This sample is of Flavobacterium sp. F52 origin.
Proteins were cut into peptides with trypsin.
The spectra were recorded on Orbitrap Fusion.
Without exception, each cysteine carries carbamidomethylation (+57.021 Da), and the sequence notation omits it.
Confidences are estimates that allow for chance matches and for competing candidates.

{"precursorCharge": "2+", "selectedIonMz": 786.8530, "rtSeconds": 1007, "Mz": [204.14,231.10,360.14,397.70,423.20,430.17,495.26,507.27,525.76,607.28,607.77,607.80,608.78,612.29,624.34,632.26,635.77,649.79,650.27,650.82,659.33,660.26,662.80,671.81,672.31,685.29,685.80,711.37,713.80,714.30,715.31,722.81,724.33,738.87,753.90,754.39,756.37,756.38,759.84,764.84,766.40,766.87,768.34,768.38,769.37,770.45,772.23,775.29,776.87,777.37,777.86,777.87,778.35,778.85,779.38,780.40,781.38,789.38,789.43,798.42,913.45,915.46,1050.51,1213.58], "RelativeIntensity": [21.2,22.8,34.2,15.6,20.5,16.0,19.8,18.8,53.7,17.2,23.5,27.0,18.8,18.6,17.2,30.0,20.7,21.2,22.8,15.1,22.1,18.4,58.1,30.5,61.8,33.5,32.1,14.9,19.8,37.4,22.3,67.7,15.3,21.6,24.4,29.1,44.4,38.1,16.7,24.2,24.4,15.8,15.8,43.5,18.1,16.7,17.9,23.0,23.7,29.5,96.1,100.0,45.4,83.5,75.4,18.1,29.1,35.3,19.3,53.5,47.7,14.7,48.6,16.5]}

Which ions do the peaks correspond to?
[(360.14, "b3+"), (430.17, "internal EYH"), (525.76, "y9++"), (607.28, "y10++"), (632.26, "a5+"), (660.26, "b5+"), (662.80, "y11-H2O++"), (671.81, "y11++"), (685.29, "b11++"), (713.80, "b12++"), (775.29, "b6+"), (777.86, "precursor-H2O++"), (778.35, "precursor-NH3++"), (778.85, "precursor-NH3++ 13C"), (798.42, "y7+"), (913.45, "y8+"), (1050.51, "y9+"), (1213.58, "y10+")]

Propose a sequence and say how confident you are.
TEEYHDFRGYAGK
Conf.: confident

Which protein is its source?
sulfate adenylyltransferase (SAMN02927916_0429, A0ABY0L6D5, Flavobacterium anhuiense), residues 233 to 245 (other genes whose proteins hold it: 2).

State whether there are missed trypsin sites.
Missed cleavage count: 1; located after R8.

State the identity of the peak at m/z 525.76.
For m/z 525.76, the assignment is y9++: the last 9 residues (HDFRGYAGK), charge 2+.